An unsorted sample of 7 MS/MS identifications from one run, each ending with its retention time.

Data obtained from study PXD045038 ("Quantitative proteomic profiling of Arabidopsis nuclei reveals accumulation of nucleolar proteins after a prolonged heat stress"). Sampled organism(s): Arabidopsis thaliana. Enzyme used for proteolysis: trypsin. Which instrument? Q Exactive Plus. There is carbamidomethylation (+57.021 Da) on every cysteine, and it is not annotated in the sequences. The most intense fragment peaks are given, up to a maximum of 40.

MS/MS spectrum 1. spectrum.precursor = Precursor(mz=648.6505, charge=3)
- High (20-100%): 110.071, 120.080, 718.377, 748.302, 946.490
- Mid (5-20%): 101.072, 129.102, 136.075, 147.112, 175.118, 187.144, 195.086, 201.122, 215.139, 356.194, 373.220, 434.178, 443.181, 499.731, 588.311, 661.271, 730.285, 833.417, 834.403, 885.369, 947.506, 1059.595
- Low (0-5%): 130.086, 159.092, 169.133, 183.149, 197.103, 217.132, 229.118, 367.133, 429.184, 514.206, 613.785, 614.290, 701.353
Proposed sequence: HGGDFFSHILDPFTPTR
P(correct): 99%
Could also be: none found
Peak assignments: 110.071 (Imm-H), 718.377 (y6), 748.302 (b7), 120.080 (Imm-F), 946.490 (y8), 443.181 (b8^2), 201.122 (int LD-CO), 730.285 (b7-H2O), 833.417 (y7), 195.086 (b2), 175.118 (y1), 1059.595 (y9), 661.271 (b6), 885.369 (b8), 356.194 (y3-NH3), 373.220 (y3), 434.178 (b8-H2O^2), 499.731 (b9^2), 367.133 (b4), 514.206 (b5), 614.290 (b11^2 iso1), 613.785 (b11^2), 229.118 (int LD), 701.353 (y6-NH3)
tR = 56.1 min

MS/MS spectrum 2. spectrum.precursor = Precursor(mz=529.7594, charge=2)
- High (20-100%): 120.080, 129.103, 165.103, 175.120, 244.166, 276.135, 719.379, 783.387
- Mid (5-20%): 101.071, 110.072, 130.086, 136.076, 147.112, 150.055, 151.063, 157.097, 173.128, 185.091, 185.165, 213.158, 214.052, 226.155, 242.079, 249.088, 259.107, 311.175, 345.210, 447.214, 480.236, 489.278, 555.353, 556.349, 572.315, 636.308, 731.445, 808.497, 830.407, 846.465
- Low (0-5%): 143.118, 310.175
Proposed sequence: FQFM[Oxidation]NTVR
P(correct): 99%
Could also be: none found
Peak assignments: 120.080 (Imm-F), 783.387 (y6), 276.135 (b2), 175.120 (y1), 259.107 (b2-NH3), 489.278 (y4), 572.315 (y5-CH4SO), 636.308 (y5), 447.214 (y7-H2O^2), 101.071 (Imm-Q)
tR = 22.9 min

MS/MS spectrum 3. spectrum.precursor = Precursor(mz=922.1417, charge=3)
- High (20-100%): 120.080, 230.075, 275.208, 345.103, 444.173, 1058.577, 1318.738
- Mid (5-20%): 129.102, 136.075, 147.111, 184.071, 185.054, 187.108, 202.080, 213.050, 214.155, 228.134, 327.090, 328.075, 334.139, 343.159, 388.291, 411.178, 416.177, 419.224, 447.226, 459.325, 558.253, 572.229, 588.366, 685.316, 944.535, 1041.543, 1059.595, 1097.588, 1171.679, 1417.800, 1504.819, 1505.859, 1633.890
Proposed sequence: NDDVQLADFIESVFLNEQVEAIKK
P(correct): 99%
Could also be: none found
Peak assignments: 345.103 (b3), 230.075 (b2), 1318.738 (y11), 444.173 (b4), 120.080 (Imm-F), 1058.577 (y9), 275.208 (y2), 1171.679 (y10), 129.102 (y1-H2O), 416.177 (a4), 213.050 (b2-NH3), 328.075 (b3-NH3), 202.080 (a2), 1504.819 (y13), 1633.890 (y14), 588.366 (y5), 459.325 (y4), 228.134 (int VQ), 334.139 (int ADF), 343.159 (int DVQ), 572.229 (b5), 327.090 (b3-H2O), 147.111 (y1), 388.291 (y3), 1041.543 (y9-NH3), 187.108 (int SV), 685.316 (b6), 944.535 (y8), 1417.800 (y12)
tR = 74.2 min

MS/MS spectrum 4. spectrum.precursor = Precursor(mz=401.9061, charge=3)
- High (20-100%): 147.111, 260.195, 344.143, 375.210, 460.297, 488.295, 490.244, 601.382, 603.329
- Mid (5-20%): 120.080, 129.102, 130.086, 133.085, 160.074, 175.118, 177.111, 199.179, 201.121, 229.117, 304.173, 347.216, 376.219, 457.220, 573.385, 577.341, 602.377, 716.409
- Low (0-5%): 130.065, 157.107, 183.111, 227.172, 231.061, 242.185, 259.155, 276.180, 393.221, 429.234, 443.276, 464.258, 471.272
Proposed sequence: RFALLLDDLK
P(correct): 99%
Could also be: none found
Peak assignments: 488.295 (b4), 375.210 (b3), 460.297 (a4), 603.329 (y5), 260.195 (y2), 601.382 (b5), 344.143 (int LDD), 490.244 (y4), 147.111 (y1), 129.102 (y1-H2O), 201.121 (int LD-CO), 573.385 (a5), 347.216 (a3), 130.086 (y1-NH3), 716.409 (y6), 199.179 (int LL-CO), 229.117 (int LD), 304.173 (b2), 120.080 (Imm-F), 231.061 (int DD), 242.185 (y2-H2O), 227.172 (int LL), 276.180 (a2), 471.272 (b4-NH3)
tR = 45.6 min

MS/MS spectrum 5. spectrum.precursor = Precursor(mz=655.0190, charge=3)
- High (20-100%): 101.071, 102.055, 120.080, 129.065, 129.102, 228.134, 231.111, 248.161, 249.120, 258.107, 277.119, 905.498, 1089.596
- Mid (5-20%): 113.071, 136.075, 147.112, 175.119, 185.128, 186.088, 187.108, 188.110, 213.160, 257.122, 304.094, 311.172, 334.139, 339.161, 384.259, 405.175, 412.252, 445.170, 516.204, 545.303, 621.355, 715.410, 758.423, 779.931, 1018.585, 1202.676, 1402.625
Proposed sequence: GAEFEGAVIALFHM[Oxidation]LITK
P(correct): 99%
Could also be: none found
Peak assignments: 120.080 (Imm-F), 129.065 (b2), 101.071 (a2), 102.055 (Imm-E), 258.107 (b3), 905.498 (y7), 248.161 (y2), 228.134 (int GAV), 129.102 (y1-H2O), 1089.596 (y9), 758.423 (y6), 1018.585 (y8), 405.175 (b4), 1202.676 (y10), 715.410 (y13^2), 516.204 (b5-H2O), 779.931 (y14^2), 213.160 (int VI), 621.355 (y5), 147.112 (y1), 334.139 (int FEG), 185.128 (int IA), 545.303 (y9^2)
tR = 77.8 min

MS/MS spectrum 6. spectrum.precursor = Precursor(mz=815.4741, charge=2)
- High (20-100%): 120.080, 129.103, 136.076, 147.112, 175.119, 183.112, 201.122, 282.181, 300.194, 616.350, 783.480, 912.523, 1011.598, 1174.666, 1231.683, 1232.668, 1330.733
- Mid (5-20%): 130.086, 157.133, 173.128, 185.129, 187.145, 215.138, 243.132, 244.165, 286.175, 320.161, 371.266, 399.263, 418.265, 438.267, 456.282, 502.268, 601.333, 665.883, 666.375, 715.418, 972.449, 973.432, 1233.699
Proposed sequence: VTVVGYVEPNKVVAR
P(correct): 99%
Could also be: none found
Peak assignments: 282.181 (b3-H2O), 1231.683 (y11), 783.480 (y7), 912.523 (y8), 201.122 (b2), 1011.598 (y9), 136.076 (Imm-Y), 175.119 (y1), 300.194 (b3), 1330.733 (y12), 183.112 (b2-H2O), 1174.666 (y10), 616.350 (y11^2), 665.883 (y12^2), 173.128 (a2), 601.333 (b6-H2O), 715.418 (y13^2), 456.282 (b5), 399.263 (b4), 438.267 (b5-H2O), 320.161 (int VGY), 371.266 (a4)
tR = 28.8 min

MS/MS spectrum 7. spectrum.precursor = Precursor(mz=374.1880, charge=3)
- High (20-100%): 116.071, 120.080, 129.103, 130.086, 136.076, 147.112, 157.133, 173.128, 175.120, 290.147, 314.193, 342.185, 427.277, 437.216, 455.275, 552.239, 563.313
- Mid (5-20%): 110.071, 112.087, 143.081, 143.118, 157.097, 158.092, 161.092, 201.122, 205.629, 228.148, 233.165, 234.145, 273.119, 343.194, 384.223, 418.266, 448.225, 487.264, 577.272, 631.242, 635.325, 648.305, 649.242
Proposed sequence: RANLNDFDR
P(correct): 99%
Could also be: none found
Peak assignments: 342.185 (b3), 175.120 (y1), 120.080 (Imm-F), 290.147 (y2), 427.277 (a4), 437.216 (y3), 455.275 (b4), 552.239 (y4), 314.193 (a3), 158.092 (y1-NH3), 228.148 (b2), 112.087 (Imm-R-NH3), 273.119 (y2-NH3)
tR = 13.8 min